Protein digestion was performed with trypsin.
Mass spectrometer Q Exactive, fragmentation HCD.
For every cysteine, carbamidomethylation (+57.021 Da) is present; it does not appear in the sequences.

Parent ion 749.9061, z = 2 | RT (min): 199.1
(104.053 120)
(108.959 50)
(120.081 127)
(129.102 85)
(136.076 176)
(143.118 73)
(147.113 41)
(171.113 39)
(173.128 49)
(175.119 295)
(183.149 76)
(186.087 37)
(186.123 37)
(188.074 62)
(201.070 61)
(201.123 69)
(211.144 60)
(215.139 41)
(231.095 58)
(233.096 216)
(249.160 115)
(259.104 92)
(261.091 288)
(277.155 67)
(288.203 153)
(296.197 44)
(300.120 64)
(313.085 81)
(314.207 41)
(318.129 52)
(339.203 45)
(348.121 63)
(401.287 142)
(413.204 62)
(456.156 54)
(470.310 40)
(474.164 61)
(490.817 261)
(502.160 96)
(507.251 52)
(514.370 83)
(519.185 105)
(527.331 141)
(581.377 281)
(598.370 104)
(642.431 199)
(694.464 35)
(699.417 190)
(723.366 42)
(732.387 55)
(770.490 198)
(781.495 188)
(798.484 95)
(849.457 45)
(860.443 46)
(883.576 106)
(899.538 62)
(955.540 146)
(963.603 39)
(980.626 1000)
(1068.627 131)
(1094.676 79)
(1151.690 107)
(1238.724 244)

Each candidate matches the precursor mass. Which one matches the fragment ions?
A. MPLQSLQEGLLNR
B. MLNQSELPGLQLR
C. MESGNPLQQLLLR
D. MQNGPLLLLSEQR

C fits best.

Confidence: 99%
Ions assigned:
ion	m/z
imm M	104.053
y1	175.119
int(PL-CO)	183.149
int(PL)	211.144
a2	233.096
int(SGN)	259.104
b2	261.091
y2	288.203
int(PLQ)	339.203
b3	348.121
y3	401.287
y8 2+	490.817
b5-NH3	502.160
y4	514.370
b5	519.185
y5	642.431
y6	770.490
y7	883.576
y8-NH3	963.603
y8	980.626
y9	1094.676
y10	1151.690
y11	1238.724